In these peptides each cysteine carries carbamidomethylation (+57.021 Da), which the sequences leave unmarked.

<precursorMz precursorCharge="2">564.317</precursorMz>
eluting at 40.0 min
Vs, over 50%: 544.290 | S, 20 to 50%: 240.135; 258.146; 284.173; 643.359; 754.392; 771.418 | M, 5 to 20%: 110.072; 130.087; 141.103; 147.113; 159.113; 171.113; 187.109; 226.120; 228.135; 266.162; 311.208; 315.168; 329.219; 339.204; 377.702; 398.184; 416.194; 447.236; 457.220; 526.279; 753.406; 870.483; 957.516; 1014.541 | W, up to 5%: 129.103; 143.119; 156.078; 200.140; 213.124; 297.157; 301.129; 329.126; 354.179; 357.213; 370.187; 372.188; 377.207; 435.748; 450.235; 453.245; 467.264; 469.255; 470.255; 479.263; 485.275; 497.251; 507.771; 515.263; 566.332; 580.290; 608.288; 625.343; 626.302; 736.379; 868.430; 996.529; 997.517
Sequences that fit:
1. LGSVQVPYHK (near certain)
Mods: none
Matched intensity: 83%
Source protein: C-Jun-amino-terminal kinase-interacting protein 1 (MAPK8IP1, Q9UQF2)
Stretches of unproven order: none
Peak assignments: y(4) 544.290, y(5) 643.359, y(6)-NH3 754.392, y(2) 284.173, b(3)-H2O 240.135, y(6) 771.418, b(3) 258.146, b(2) 171.113, y(9) 1014.541, internal PYH 398.184, immonium H 110.072, y(2)-H2O 266.162, internal SV-CO 159.113, internal VQ 228.135, y(4)-H2O 526.279, y(7) 870.483, b(4)-H2O 339.204, y(8) 957.516, y(3) 447.236, a(4) 329.219, y(1) 147.113, internal SVQ 315.168, internal SV 187.109, y(6)-NH3++ 377.702, y(1)-NH3 130.087, internal VPYH 497.251, a(2) 143.119, y(9)++ 507.771, internal YH 301.129, internal GSVQ 372.188, internal SVQ-H2O 297.157, y(8)++ 479.263, b(5)-H2O 467.264, b(4) 357.213, b(6)-H2O 566.332, y(7)++ 435.748, y(1)-H2O 129.103, y(8)-H2O++ 470.255, internal VQ-CO 200.140, b(5) 485.275, y(9)-H2O 996.529, y(9)-NH3 997.517

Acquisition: The sample was obtained from Homo sapiens. Fragmented by HCD.